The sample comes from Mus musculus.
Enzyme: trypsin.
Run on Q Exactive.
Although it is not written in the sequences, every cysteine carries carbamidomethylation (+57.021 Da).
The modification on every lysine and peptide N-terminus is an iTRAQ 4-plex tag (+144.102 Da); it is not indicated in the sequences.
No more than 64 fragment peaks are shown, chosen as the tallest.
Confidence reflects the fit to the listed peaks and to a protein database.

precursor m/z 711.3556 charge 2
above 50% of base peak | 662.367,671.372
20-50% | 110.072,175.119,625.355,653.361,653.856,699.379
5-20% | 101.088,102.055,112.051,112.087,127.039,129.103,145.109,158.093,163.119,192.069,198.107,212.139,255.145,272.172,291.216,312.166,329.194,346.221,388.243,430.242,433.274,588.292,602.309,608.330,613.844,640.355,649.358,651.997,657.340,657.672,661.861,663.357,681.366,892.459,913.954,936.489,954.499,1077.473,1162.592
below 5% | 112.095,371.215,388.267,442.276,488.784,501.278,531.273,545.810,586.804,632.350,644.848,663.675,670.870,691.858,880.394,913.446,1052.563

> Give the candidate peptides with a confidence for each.
1) SRGPT[Phospho]PTATGPR (99%)

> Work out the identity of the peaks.
ion	m/z
immonium R-NH3	112.087
tag ion	145.109
y1-NH3+	158.093
y1+	175.119
y2-NH3+	255.145
y2+	272.172
y3-NH3+	312.166
y3+	329.194
b2-NH3+	371.215
b2+	388.243
y4+	430.242
y5+	501.278
b5-H3PO4+	625.355
precursor-H3PO4++	662.367
y7-H2O+	681.366
y7+	699.379
y8+	880.394
y10-H3PO4+	936.489
b10-H3PO4+	1052.563

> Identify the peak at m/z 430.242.
The ion y4+ gives the peak at m/z 430.242; it corresponds to the last 4 residues (TGPR), charge 1+.

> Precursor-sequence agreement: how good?
Computed m/z 711.3546, giving +1.5 ppm error.

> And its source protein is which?
MAP7 domain-containing protein 1 (Map7d1, A2AJI0), residues 95 to 106.

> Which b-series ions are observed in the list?
b2.